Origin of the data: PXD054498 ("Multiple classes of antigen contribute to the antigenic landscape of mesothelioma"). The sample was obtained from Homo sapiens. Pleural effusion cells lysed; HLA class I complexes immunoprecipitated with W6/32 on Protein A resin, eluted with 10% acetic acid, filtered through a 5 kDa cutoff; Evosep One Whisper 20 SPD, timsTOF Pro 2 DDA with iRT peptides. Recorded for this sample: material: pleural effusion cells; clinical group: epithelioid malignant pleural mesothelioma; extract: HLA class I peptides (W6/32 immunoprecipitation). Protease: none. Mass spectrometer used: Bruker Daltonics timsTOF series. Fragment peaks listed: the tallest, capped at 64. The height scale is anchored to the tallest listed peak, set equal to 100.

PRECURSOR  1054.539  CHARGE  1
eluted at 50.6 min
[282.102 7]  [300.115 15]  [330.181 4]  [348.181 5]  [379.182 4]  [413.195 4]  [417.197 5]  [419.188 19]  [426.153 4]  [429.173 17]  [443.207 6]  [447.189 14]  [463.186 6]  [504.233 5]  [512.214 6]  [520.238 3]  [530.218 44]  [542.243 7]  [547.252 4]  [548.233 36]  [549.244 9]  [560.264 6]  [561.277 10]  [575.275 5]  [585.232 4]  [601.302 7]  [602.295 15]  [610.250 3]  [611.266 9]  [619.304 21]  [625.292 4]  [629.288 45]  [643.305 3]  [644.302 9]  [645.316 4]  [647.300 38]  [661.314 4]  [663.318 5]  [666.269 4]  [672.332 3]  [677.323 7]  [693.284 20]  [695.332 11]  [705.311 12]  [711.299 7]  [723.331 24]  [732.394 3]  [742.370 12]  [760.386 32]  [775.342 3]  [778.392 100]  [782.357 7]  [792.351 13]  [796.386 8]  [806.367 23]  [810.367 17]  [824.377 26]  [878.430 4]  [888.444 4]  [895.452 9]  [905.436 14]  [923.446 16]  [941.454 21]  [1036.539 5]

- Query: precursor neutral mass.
  1053.532 Da, found by subtracting 1.00728 from the m/z and multiplying the difference by 1.

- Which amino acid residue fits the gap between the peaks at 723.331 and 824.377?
  Observed 101.046, residue mass 101.048, matched to threonine (T).

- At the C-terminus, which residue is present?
  Leucine or isoleucine, symbol L/I.

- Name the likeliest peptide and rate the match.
  IYPDSFTVL, 0.99

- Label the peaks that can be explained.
  - 282.102: internal PDS-H2O
- 300.115: internal PDS
- 447.189: internal PDSF
- 463.186: internal YPDS
- 548.233: internal PDSFT
- 549.244: internal PDSFT iso1
- 647.300: internal PDSFTV
- 695.332: a(6)
- 723.331: b(6)
- 760.386: y(7)-H2O
- 778.392: y(7)
- 796.386: a(7)
- 806.367: b(7)-H2O
- 824.377: b(7)
- 895.452: a(8)
- 905.436: b(8)-H2O
- 923.446: b(8)
- 941.454: y(8)

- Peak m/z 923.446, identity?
  m/z 923.446 corresponds to b(8), i.e. the first 8 residues (IYPDSFTV), charge 1+.